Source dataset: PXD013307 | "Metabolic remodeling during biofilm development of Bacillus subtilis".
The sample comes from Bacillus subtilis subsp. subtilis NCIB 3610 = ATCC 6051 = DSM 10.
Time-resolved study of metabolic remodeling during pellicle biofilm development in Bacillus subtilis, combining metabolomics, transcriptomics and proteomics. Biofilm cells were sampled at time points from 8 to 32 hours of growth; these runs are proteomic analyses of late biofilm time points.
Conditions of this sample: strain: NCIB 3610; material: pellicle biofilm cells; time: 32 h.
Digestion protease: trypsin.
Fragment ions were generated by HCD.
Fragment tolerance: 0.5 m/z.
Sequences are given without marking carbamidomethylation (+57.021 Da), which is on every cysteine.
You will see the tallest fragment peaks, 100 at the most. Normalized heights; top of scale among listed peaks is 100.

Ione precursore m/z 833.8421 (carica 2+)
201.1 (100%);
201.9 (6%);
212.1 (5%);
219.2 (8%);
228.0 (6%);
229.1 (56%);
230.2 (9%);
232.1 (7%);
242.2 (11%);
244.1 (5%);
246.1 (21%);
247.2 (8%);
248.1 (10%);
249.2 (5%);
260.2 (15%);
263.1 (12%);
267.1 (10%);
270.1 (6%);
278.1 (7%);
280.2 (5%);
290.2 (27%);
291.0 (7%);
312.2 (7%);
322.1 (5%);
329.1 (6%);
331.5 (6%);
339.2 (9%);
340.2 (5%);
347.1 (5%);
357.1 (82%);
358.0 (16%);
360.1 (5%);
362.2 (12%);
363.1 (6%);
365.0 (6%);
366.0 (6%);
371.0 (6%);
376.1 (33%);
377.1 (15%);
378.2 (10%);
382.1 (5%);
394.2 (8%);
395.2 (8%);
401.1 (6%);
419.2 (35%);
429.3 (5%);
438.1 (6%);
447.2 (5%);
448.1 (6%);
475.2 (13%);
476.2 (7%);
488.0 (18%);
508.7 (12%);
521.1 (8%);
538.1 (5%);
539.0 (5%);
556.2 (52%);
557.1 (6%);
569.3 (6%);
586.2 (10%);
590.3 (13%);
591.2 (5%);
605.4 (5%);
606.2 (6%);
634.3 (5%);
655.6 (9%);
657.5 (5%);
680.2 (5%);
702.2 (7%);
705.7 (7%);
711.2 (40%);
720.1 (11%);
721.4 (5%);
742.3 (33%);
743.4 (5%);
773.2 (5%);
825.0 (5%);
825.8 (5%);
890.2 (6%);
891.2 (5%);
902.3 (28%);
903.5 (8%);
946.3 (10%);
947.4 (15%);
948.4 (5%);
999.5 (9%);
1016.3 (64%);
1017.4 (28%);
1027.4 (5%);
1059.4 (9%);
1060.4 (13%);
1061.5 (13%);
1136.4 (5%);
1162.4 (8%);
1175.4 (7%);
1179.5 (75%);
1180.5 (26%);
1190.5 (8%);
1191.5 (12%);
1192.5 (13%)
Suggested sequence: DLQMYNCWHEDR
Match probability: 0.99
Chemical formula: C70H99N21O23S2
Calculated mass: 1665.6664 Da
Mass error: +1.9 ppm
Explained intensity: 52%
Source protein: Asparagine synthetase [glutamine-hydrolyzing] 2 (asnH, P42113)
Residues: 463-474
Observed mass: 1665.670 Da
Matched peaks: 201.1 [a2]; 357.1 [b3]; 1179.5 [y8]; 1016.3 [y7]; 229.1 [b2]; 556.2 [y4]; 419.2 [y3]; 742.3 [y5]; 902.3 [y6]; 1017.4 [y7+i]; 290.2 [y2]; 1180.5 [y8+i]; 358.0 [b3+i]; 590.3 [y8^2]; 508.7 [y7^2]; 720.1 [y10^2]; 339.2 [b3-H2O]; 903.5 [y6+i]; 1162.4 [y8-NH3]; 557.1 [y4+i]; 329.1 [a3]; 634.3 [b5-NH3]; 743.4 [y5+i]